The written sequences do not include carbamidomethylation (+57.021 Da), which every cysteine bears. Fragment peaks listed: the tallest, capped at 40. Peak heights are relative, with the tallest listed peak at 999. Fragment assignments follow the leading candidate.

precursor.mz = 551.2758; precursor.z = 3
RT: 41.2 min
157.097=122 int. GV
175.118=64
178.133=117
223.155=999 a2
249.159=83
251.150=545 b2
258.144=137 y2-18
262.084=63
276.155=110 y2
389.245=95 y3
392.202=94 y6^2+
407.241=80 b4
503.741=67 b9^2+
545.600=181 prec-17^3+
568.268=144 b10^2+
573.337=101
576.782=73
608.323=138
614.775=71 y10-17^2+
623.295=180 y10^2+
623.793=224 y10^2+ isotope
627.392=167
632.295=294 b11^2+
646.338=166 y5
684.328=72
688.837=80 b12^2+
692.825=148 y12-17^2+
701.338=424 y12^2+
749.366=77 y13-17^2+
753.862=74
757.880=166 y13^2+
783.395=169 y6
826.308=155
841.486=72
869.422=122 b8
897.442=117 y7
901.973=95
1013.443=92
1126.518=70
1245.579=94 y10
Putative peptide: HIGVSNFNHEQLEK, 99%
Error: -3.5 ppm
Cleavages seen: 9 of 13
Precursor neutral mass: 1650.806 Da
Residues whose order the peaks leave open: G3-V4, S5-F7, E13-K14

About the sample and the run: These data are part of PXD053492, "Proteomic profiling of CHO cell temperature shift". The sample derives from Cricetulus griseus. Experimental condition: strain: CHO-K1 (monoclonal antibody producing); material: cells; medium: SFM-II; treatment: 37 °C (no shift). The enzyme used for digestion was trypsin. The instrument was Orbitrap Eclipse, and the fragmentation method was HCD.